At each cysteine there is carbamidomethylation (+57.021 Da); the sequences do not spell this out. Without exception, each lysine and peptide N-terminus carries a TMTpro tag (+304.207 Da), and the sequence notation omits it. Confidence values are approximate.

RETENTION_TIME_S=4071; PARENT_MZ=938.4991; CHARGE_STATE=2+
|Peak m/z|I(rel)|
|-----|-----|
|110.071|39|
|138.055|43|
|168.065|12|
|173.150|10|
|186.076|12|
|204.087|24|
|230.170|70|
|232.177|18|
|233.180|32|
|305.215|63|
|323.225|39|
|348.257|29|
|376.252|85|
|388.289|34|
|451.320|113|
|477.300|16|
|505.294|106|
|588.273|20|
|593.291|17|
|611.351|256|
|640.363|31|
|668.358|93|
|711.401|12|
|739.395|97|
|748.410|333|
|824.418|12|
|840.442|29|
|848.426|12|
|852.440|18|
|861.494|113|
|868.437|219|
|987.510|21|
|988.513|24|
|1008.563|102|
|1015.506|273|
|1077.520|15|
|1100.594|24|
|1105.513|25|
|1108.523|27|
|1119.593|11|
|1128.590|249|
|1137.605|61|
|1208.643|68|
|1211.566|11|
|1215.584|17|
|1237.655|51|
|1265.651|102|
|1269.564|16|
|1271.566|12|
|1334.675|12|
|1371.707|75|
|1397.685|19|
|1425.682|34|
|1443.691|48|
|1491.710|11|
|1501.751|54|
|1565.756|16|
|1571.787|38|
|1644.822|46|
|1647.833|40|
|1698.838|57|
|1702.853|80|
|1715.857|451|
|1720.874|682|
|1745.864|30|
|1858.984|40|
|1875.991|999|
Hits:
  AEYAEFLHCK | confident
Modified residues: only the fixed ones | Intensity explained: 64% | Bond coverage: 9 of 9
Fragment assignments: 110.071 [imm(H)], 305.215 [tag ion], 348.257 [a1], 376.252 [b1], 451.320 [y1], 477.300 [a2], 505.294 [b2], 611.351 [y2], 640.363 [a3], 668.358 [b3], 711.401 [a4], 739.395 [b4], 748.410 [y3], 840.442 [a5], 861.494 [y4], 868.437 [b5], 987.510 [a6], 988.513 [a6 isotope], 1008.563 [y5], 1015.506 [b6], 1100.594 [a7], 1119.593 [y6-H2O], 1128.590 [b7], 1137.605 [y6], 1208.643 [y7], 1237.655 [a8], 1265.651 [b8], 1371.707 [y8], 1397.685 [a9], 1425.682 [b9], 1875.991 [p]

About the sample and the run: Species sampled: Rattus norvegicus. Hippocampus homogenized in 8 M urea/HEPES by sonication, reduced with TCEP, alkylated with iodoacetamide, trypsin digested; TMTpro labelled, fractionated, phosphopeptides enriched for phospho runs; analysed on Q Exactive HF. Sample details: material: hippocampus; time: young adult (8 weeks old at start); tmt mix: ethanol gavage and water gavage rats; fraction: 2. enzyme=trypsin. Analysis was carried out on Q Exactive HF.